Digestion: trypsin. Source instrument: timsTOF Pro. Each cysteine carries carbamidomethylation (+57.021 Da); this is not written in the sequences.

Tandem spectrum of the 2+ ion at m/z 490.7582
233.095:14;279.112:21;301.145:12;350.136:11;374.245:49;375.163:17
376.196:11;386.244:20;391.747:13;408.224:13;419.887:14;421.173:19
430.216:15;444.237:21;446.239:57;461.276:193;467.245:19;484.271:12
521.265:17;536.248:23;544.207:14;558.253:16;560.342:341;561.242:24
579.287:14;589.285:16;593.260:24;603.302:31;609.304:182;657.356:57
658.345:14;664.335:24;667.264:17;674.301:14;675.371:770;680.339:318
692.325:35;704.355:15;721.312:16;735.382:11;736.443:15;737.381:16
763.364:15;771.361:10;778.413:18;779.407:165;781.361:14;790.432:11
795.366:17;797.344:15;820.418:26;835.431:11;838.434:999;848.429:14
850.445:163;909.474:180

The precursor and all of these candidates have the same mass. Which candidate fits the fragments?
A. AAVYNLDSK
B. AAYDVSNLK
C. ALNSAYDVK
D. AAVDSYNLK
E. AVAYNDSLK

It is B, AAYDVSNLK. The b and y ions that match come to 2 for A, 8 for B, 1 for C, 4 for D and 2 for E.

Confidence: high, 99%
Peaks accounted for: 374.245 y3, 461.276 y4, 560.342 y5, 675.371 y6, 838.434 y7, 909.474 y8, 421.173 b4, 721.312 b7, 657.356 y6-H2O, 658.345 y6-NH3, 820.418 y7-H2O, 446.239 y8-H2O^2, 350.136 internal AYD
Looks chimeric with: MAVAYGVDR [z=2] - 609.304 y5, 680.339 y6, 779.407 y7, 850.445 y8